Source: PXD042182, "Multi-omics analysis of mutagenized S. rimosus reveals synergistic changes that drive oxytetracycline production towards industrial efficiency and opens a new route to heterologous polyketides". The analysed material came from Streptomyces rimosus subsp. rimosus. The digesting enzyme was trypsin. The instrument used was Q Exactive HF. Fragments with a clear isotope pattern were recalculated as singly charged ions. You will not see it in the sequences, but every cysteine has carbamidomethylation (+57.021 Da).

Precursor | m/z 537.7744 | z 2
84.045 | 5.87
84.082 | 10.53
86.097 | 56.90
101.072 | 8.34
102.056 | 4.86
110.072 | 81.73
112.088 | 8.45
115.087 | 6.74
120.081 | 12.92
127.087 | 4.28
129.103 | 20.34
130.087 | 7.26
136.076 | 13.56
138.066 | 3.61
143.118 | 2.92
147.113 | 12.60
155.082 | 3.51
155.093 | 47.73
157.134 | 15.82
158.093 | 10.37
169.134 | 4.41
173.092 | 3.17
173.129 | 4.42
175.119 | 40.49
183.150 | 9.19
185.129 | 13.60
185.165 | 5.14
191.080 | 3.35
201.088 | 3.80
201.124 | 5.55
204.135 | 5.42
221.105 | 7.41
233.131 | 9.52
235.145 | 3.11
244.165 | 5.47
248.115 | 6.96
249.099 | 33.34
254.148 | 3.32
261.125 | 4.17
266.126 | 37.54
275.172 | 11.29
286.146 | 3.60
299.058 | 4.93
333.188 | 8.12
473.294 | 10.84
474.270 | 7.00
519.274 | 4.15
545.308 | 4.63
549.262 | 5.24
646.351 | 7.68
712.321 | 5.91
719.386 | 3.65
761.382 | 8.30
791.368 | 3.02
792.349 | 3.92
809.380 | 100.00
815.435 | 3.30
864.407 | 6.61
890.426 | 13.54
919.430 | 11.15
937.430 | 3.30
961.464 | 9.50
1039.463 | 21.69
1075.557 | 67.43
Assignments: [(175.119, "y1"), (474.270, "y4"), (545.308, "y5"), (646.351, "y6"), (761.382, "y7"), (890.426, "y8"), (961.464, "y9"), (185.129, "b2"), (158.093, "y1-NH3"), (157.134, "a2"), (84.045, "immonium E-H2O"), (86.097, "immonium L/I"), (102.056, "immonium E"), (112.088, "immonium R-NH3")]
Best match: LAEDTAALDR (prob. 99%)
Modifications: none
Cleavages seen: 7 of 9
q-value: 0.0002
Species: Streptomyces rimosus
Order not shown by the fragments: A7-D9